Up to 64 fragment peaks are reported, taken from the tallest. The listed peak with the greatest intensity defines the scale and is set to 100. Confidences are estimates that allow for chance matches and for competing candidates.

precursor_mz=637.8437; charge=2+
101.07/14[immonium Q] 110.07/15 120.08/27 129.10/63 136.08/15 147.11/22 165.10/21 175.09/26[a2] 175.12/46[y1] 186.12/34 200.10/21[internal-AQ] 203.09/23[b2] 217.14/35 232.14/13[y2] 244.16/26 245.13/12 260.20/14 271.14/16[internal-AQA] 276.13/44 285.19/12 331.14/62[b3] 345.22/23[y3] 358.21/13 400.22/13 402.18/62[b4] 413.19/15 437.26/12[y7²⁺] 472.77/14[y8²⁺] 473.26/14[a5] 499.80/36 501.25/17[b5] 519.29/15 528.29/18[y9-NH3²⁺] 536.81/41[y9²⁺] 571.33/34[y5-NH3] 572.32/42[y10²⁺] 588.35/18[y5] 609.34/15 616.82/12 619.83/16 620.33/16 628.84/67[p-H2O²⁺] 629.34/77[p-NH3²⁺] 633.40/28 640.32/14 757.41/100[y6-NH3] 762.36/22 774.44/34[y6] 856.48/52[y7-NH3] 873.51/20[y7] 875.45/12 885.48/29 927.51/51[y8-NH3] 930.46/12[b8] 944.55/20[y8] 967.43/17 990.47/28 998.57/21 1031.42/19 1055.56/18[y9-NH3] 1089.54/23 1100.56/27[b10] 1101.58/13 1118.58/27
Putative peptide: MAQAVWSRLGR
Probability: 0.99
Chemical formula: C55H91N19O14S
Calculated mass: 1273.6714 Da
Mass error: +1.2 ppm
Explained intensity: 57%
Measured neutral mass: 1273.673 Da

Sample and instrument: Sample details: run type: standard. Fragmented by HCD. Material: synthetic peptides.